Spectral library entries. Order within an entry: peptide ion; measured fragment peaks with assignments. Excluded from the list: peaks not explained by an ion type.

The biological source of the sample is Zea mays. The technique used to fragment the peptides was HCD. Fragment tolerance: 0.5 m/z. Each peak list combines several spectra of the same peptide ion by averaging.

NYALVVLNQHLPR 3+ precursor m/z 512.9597
1076.67,91 [y9 isotope]
1075.73,227 [y9]
977.66,208 [y8 isotope]
976.66,689 [y8]
959.64,66 [y8-NH3]
887.67,41 [b8]
878.59,266 [y7 isotope]
877.58,899 [y7]
860.59,70 [y7-NH3]
765.52,178 [y6 isotope]
764.50,694 [y6]
651.47,56 [y5 isotope]
650.51,240 [y5]
630.57,261 [y11^2+]
595.01,198 [y10^2+]
538.44,340 [y9^2+]
523.46,94 [y4 isotope]
522.41,337 [y4]
488.92,549 [y8^2+]
462.40,34 [b4]
439.40,358 [y7^2+]
386.32,46 [y3 isotope]
385.33,320 [y3]
382.96,231 [y6^2+]
350.16,46 [b3 isotope]
349.19,364 [b3]
332.17,119 [b3-NH3]
278.15,410 [b2]
272.20,604 [y2]
261.19,214 [b2-NH3]
255.25,47 [y2-NH3]
250.15,1000 [a2]
175.15,112 [y1]
157.17,241 [y1-H2O]
136.00,787 [imm. Y]
Assignment confidence: firm, 99%

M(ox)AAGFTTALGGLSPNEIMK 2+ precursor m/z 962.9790
1635.93,193 [y16]
1432.89,345 [y14 isotope]
1431.85,528 [y14]
1331.84,287 [y13 isotope]
1330.86,405 [y13]
1229.77,309 [y12]
1159.76,381 [y11 isotope]
1158.72,671 [y11]
1046.68,584 [y10 isotope]
1045.63,1000 [y10]
989.65,195 [y9 isotope]
988.56,264 [y9]
931.67,168 [y8]
862.58,146 [b9-H2O]
819.52,284 [y7 isotope]
818.49,589 [y7]
800.50,216 [y7-H2O]
749.40,128 [b8-H2O]
732.50,351 [y6 isotope]
731.48,895 [y6]
678.42,132 [b7-H2O]
523.43,151 [y10^2+]
494.37,213 [b5]
466.26,172 [a5]
391.32,154 [y3]
347.23,230 [b4]
290.20,328 [b3]
278.23,188 [y2]
272.27,144 [b3-H2O]
219.13,525 [b2]
191.18,166 [a2]
147.08,173 [y1]
129.23,354 [y1-H2O]
Assignment confidence: firm, 99%